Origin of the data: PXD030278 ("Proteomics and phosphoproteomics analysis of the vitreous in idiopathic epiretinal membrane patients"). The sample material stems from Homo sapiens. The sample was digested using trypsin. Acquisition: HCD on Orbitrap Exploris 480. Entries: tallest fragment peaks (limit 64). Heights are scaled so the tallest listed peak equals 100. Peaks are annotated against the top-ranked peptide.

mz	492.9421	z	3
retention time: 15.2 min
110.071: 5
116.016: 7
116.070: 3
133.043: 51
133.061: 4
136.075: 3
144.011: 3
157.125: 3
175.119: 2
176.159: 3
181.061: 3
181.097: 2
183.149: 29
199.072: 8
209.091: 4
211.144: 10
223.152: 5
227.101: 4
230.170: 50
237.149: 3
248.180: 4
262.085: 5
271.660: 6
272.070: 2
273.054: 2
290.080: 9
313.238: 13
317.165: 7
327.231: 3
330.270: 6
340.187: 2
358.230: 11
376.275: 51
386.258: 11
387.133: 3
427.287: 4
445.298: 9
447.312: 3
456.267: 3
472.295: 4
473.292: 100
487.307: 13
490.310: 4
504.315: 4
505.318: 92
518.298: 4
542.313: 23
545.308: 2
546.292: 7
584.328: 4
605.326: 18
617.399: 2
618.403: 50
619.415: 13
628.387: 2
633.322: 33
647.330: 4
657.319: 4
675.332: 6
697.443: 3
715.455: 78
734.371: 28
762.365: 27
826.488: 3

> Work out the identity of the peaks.
b2 at 473.292, y2 at 505.318, y4 at 715.455, y1 at 376.275, immonium C(cam) at 133.043, y3 at 618.403, whole tag at 230.170, b3 at 633.322, internal-PL-CO at 183.149, a4 at 734.371, b4 at 762.365, a3 at 605.326, y2-H2O at 487.307, y4^2 at 358.230, internal-PL at 211.144, internal-C[Carbamidomethyl]E at 290.080, a2 at 445.298, b3^2 at 317.165, internal-C[Carbamidomethyl]E-CO at 262.085, internal-EP at 227.101, internal-K[TMT6plex]C[Carbamidomethyl] at 518.298, internal-EP-H2O at 209.091, b2^2 at 237.149, y5-H2O at 826.488, y4-H2O at 697.443, internal-C[Carbamidomethyl]EP at 387.133, b2-NH3 at 456.267, internal-C[Carbamidomethyl]E-H2O at 272.070, internal-EPL at 340.187

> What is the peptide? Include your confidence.
DK[TMT6plex]C[Carbamidomethyl]EPLEK[TMT6plex] 99%

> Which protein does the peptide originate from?
Alpha-1-acid glycoprotein 2 (ORM2, P19652), residues 181 to 188 (not unique: other genes encoding it, 1).